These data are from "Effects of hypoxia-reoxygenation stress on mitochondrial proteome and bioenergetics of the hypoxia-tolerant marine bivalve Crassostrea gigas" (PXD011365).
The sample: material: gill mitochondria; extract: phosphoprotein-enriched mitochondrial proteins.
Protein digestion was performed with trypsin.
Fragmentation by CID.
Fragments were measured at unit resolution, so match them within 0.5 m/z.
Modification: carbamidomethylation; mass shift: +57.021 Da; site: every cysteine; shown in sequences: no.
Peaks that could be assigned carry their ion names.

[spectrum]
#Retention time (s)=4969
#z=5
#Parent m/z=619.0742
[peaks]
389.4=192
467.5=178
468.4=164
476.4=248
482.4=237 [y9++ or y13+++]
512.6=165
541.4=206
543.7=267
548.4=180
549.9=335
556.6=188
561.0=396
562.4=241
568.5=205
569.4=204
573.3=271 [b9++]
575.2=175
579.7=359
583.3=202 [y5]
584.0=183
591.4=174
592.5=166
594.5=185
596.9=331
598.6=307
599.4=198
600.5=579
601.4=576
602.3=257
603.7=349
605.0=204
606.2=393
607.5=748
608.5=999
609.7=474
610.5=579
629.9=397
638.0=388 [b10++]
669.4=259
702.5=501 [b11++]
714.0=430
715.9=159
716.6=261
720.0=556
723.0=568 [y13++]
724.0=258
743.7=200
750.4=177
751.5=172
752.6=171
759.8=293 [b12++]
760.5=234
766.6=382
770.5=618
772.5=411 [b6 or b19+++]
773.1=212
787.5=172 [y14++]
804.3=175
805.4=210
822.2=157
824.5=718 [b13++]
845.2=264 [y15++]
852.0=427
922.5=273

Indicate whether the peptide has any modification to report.
No, there is none to report.

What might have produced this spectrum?
YKDHLDEDEEEDEWGTHVSPPSTFTK
Conf.: 0.99
Could also be: n/a